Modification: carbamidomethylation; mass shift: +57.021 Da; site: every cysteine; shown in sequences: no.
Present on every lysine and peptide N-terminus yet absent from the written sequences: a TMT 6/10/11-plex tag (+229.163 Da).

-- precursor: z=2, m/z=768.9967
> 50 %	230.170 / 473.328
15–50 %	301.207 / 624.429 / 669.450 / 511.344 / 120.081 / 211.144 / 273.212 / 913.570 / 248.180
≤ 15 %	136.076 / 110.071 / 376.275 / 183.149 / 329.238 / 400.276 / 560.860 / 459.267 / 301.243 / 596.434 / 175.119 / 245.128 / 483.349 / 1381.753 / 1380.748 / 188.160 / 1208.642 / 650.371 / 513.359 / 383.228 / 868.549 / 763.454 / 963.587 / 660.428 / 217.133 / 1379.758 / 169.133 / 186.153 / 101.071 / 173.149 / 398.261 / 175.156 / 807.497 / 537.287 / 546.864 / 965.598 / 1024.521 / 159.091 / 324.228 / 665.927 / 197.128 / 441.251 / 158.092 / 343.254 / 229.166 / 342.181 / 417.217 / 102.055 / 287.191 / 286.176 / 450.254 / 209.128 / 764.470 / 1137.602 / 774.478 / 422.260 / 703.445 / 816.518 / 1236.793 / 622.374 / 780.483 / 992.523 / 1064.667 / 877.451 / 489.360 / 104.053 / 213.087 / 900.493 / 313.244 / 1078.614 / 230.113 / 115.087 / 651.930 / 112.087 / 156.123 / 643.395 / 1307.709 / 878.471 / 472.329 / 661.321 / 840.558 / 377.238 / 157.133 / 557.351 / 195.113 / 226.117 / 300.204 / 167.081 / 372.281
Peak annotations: 376.275 [y1], 473.328 [y2], 669.450 [y4], 816.518 [y5], 913.570 [y6], 1236.793 [y9], 301.207 [b1], 398.261 [b2], 511.344 [b3], 624.429 [b4], 868.549 [b6], 965.598 [b7], 1064.667 [b8], 273.212 [a1], 483.349 [a3], 596.434 [a4], 840.558 [a6], 324.228 [internal-PLL], 342.181 [internal-PFP], 441.251 [internal-PFPV], 120.081 [immonium F], 230.170 [tag ion]
Suggested sequence: APLLPFPVPK
Posterior probability: 99%
Formula: C71[13C]8H127N13[15N]2O15; Theoretical neutral mass: 1535.9845 Da; Precursor mass error: -3.7 ppm; Backbone bonds with an ion: 9 of 9; Protein match: Isoleucine--tRNA ligase, cytoplasmic (IARS1, A0A669CFU0); Residues: 1038-1047; Species: Oreochromis niloticus; Observed mass: 1535.979 Da; Residues whose order the peaks leave open: none
Probable second peptide in the scan: VAIFFVGDQVGR, charge 2, m/z 768.94; its peaks: 175.119 [y1], 400.276 [b2], 459.267 [y4], 513.359 [b3], 660.428 [b4], 807.497 [b5], 877.451 [y8], 963.587 [b7], 1024.521 [y9], 1078.614 [b8], 1137.602 [y10], 1208.642 [y11]

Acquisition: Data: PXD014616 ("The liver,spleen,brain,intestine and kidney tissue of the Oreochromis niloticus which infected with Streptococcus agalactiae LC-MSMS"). Biological source: Oreochromis niloticus niloticus. Recorded for this sample: fraction: 10. Enzymatic digestion was performed using trypsin. Measured on Q Exactive (HCD).